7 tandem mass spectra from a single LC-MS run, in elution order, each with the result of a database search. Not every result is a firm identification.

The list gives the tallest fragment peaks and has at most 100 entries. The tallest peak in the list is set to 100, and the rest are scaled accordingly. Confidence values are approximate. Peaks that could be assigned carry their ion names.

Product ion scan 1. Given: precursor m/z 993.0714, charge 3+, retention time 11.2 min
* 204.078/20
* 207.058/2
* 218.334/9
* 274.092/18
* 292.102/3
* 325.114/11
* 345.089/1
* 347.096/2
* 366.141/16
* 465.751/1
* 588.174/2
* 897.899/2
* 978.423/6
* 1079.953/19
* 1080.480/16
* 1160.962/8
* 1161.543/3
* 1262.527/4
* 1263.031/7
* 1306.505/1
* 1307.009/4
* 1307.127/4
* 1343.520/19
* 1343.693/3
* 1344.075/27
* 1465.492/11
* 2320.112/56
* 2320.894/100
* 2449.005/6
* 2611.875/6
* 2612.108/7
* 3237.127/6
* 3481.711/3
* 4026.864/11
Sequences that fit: unassigned

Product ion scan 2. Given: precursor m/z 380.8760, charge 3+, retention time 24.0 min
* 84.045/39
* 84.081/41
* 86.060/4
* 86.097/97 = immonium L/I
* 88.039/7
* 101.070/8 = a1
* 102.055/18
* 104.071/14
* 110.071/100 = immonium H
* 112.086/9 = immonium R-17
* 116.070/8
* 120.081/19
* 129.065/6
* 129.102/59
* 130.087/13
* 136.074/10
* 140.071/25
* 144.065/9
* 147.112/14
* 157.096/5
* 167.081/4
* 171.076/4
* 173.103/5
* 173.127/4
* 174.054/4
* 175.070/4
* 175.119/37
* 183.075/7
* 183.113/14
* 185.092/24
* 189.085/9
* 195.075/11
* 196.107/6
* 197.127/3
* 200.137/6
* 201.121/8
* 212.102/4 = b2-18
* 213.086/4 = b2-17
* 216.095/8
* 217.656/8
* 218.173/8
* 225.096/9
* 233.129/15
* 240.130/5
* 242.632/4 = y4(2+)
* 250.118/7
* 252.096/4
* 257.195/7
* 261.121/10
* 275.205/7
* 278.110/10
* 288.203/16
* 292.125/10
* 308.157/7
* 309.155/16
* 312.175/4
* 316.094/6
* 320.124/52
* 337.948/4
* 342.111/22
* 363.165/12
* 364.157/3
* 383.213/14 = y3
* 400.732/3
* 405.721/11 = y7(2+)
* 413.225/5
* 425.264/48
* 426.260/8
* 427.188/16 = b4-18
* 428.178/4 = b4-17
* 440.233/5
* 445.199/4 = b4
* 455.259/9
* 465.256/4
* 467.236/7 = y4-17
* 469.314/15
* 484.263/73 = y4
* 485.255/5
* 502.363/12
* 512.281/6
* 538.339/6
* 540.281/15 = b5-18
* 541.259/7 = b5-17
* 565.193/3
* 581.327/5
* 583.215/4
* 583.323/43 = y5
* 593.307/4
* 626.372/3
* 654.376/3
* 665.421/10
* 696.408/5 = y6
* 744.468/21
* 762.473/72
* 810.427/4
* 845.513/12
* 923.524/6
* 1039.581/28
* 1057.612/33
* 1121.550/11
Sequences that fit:
1. QTTNIVTHRA - 80%

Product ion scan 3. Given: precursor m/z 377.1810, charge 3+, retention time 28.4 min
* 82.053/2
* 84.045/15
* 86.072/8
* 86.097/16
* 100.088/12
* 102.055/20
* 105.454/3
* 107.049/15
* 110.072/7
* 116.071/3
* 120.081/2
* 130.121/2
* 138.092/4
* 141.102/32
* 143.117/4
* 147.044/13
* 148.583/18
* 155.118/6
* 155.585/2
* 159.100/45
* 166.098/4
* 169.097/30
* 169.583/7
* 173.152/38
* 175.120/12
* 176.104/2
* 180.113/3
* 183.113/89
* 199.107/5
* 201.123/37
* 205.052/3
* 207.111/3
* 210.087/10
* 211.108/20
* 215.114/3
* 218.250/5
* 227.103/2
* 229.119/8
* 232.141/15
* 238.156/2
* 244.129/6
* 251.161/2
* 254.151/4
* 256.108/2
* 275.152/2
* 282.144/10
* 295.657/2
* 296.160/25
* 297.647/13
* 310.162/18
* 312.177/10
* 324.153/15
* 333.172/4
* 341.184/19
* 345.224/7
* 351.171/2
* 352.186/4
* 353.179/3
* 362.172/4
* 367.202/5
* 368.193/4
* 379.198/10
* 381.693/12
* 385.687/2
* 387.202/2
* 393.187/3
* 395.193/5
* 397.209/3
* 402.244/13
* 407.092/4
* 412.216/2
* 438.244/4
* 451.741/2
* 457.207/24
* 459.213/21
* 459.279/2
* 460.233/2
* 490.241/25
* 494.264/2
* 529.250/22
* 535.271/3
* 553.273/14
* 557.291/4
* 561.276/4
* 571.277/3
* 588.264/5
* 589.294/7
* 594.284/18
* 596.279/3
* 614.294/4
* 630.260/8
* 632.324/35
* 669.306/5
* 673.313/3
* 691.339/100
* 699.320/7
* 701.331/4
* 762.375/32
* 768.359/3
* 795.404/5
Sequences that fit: no peptide assigned

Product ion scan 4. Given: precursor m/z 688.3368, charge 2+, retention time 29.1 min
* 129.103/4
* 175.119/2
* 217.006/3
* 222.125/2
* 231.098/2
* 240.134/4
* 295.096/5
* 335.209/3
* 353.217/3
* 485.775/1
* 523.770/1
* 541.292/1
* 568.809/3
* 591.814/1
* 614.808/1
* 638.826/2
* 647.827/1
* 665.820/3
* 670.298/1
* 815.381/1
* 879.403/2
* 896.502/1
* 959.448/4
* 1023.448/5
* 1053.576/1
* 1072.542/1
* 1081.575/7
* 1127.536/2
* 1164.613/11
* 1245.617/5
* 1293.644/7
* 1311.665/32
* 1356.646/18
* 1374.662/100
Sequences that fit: no confident match

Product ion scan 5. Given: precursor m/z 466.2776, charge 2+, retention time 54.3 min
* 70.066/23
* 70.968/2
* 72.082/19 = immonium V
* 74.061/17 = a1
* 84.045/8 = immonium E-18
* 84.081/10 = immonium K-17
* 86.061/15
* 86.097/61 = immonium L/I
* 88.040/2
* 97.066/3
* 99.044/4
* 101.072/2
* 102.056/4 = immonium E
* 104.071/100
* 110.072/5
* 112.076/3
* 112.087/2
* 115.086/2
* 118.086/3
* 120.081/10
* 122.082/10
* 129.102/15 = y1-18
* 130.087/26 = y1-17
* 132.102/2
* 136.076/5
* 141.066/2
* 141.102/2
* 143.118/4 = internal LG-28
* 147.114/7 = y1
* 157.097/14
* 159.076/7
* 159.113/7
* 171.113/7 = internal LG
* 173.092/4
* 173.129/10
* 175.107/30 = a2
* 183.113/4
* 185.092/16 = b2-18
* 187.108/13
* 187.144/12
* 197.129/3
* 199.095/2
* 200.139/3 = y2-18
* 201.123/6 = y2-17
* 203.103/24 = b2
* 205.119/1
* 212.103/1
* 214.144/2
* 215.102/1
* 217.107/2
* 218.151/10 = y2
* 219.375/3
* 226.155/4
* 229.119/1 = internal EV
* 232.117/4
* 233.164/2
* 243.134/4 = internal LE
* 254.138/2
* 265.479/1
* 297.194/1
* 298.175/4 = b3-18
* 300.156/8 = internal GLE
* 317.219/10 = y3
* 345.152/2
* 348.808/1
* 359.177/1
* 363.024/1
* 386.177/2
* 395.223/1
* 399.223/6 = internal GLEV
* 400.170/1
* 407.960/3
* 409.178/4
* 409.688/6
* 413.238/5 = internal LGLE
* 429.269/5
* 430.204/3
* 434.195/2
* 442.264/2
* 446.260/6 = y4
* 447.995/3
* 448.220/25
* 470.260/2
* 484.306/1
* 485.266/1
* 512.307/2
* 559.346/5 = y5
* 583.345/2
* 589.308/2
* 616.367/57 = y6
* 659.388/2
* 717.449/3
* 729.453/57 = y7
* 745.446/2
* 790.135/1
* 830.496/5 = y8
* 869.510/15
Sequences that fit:
1. TTLGLEVAK - 99%
Monoisotopic mass: 930.5386 Da | Error: +2.2 ppm | Backbone bonds with an ion: 8 of 8 | Protein match: Lamina-associated polypeptide 2, isoform alpha (TMPO, P42166) | Protein positions: 470-478 | Taxon: Homo sapiens | Order taken from the database: none

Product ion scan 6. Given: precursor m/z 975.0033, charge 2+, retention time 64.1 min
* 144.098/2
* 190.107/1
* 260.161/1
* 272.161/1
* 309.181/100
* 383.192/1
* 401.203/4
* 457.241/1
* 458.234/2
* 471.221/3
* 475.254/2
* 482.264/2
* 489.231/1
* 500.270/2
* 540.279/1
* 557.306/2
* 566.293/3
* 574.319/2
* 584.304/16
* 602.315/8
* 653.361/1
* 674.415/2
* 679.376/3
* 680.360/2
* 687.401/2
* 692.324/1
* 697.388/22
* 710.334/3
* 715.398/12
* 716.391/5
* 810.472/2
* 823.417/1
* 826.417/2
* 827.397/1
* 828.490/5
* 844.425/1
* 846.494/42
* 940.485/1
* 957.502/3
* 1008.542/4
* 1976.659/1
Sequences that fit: no confident match

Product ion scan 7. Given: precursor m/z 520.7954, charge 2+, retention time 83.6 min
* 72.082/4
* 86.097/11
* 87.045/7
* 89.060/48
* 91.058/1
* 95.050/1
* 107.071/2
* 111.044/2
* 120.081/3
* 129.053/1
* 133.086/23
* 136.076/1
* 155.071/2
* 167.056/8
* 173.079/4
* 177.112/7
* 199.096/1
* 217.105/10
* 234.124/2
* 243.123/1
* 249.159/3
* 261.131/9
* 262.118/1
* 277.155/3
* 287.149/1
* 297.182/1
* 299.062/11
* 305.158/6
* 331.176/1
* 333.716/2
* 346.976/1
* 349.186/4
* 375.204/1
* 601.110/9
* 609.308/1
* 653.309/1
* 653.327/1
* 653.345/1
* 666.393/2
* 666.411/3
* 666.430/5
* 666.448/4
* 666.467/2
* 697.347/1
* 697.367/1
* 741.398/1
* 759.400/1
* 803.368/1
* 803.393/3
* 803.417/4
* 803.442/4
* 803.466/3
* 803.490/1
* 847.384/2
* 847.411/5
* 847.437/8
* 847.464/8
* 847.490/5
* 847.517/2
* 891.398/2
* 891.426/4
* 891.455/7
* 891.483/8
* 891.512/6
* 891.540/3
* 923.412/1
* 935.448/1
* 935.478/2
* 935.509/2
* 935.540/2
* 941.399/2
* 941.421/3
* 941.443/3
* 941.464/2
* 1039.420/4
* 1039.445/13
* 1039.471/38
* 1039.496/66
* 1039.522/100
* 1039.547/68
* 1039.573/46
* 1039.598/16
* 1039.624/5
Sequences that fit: not identified

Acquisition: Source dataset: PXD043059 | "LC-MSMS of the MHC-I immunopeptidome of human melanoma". The sample was prepared from Homo sapiens. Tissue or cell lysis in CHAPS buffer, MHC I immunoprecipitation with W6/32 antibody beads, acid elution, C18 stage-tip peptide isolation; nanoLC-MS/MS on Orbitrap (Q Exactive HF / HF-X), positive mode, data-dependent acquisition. Sample conditions: extract: MHC class I immunoprecipitated peptides. No protease was used to prepare these peptides.